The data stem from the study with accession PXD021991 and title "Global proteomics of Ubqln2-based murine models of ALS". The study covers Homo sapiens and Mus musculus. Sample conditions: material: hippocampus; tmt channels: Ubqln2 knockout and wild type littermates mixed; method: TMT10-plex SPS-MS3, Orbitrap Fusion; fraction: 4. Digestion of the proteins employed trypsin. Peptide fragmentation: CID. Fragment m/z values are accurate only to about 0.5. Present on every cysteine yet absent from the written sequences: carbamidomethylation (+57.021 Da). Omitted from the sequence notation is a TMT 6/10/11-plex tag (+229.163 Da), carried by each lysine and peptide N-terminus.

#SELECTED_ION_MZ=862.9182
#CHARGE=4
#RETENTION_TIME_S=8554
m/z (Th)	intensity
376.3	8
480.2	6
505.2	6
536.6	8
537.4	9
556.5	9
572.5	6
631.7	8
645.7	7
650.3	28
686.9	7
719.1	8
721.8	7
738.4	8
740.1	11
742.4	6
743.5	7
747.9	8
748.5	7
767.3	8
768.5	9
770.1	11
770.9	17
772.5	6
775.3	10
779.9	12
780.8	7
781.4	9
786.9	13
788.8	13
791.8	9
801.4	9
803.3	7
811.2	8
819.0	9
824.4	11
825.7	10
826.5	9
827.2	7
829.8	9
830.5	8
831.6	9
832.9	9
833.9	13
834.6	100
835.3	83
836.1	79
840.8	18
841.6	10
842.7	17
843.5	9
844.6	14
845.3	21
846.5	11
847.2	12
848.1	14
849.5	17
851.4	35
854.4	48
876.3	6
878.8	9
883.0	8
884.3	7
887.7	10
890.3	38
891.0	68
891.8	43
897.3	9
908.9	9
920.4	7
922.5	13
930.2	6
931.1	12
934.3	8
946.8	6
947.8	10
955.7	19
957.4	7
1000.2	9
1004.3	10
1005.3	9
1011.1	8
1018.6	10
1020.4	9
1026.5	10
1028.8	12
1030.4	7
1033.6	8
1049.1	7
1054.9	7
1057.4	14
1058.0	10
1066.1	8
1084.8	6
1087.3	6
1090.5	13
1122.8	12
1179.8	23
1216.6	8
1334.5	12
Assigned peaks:
650.3,b_4
834.6,y_15 2+
851.4,y_7
876.3,b_6
890.3,b_14 2+
922.5,y_8
955.7,y_17 2+
1057.4,y_19 2+
1090.5,b_8
1179.8,y_21 2+
1334.5,b_10
Plausible peptides:
#1 AAMFPETLDEGM[Oxidation]QIPSTQFDAAHPTNVQR as its M+1 isotope [low, 40%]
#2 AAMFPETLDEGM[Oxidation]QIPSTQ[Deamidated]FDAAHPTNVQR [low, 40%]
Neutral mass: 3447.644 Da (M+1 peak)